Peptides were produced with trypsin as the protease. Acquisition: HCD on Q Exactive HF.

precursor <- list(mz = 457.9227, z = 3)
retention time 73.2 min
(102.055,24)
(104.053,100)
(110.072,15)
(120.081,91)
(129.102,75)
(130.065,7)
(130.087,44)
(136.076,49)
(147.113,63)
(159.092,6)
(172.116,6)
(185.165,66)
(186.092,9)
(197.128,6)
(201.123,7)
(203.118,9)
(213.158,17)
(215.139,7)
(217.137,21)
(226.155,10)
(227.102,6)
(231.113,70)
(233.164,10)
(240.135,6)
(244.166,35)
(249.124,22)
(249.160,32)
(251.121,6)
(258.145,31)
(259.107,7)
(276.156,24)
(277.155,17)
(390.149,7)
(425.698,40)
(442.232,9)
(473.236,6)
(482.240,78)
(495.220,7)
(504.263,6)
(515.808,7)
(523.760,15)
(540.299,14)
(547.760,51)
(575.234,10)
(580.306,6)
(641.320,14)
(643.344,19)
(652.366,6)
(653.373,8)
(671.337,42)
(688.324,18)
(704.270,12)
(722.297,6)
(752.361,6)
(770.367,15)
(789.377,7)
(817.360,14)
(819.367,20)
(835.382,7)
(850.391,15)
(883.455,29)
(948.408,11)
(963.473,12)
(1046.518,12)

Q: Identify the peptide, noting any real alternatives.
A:
* LVLYLEHN[+0.9840]LEK: strong, 95%

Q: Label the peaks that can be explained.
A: y1-H2O+ (129.102), a2+ (185.165), y1+ (147.113), Imm-Y (136.076), y1-NH3+ (130.087), y2-H2O+ (258.145), y7+ (883.455), y2+ (276.156), Imm-E (102.055), b2+ (213.158), y8++ (523.760), y6+ (770.367), Imm-H (110.072), y5+ (641.320), b9-NH3++ (540.299), y8+ (1046.518), y7++ (442.232), internal LEHN[+0.9840] (495.220), y9++ (580.306), y4+ (504.263), y6-H2O+ (752.361)

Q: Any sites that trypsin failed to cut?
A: No missed sites.